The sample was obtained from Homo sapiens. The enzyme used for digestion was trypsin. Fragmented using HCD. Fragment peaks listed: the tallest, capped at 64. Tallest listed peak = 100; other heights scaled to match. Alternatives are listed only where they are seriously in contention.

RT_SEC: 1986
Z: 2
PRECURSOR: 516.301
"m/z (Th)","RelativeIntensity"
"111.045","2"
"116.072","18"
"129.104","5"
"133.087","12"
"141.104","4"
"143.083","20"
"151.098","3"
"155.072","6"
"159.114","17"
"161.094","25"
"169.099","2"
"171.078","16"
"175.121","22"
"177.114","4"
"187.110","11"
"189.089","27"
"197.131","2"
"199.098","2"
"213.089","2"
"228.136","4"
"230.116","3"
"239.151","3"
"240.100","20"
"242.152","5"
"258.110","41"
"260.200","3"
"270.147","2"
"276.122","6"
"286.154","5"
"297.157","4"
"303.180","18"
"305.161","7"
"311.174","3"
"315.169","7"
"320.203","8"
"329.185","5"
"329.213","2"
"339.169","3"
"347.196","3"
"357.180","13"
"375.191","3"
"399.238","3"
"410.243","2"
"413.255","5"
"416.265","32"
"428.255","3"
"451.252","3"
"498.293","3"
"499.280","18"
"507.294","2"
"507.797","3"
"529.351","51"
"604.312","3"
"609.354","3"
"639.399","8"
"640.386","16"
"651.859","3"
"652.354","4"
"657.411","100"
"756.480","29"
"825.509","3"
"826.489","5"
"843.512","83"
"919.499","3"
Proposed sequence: STSVQLLQR (prob. 99%)
Elemental formula: C43H78N14O15 | Calculated mass: 1030.5771 Da | Bond coverage: 7 of 8 | Protein: ATP-binding cassette sub-family B member 5 (ABCB5, Q2M3G0) | Organism: Homo sapiens | Observed mass: 1030.587 Da | Order not shown by the fragments: S1-T2
Annotation:
159.114 → SV-CO internal
161.094 → a2
169.099 → SV-H2O internal
171.078 → b2-H2O
175.121 → y1
187.110 → SV internal
189.089 → b2
228.136 → VQ internal
242.152 → QL internal
258.110 → b3-H2O
276.122 → b3
286.154 → y2-NH3
297.157 → SVQ-H2O internal
303.180 → y2
315.169 → SVQ internal
347.196 → a4
357.180 → b4-H2O
375.191 → b4
399.238 → y3-NH3
413.255 → y7-H2O++
416.265 → y3
428.255 → SVQL internal
507.294 → precursor-H2O++
507.797 → precursor-H2O++ isotope
529.351 → y4
640.386 → y5-NH3
657.411 → y5
756.480 → y6
825.509 → y7-H2O
826.489 → y7-NH3
843.512 → y7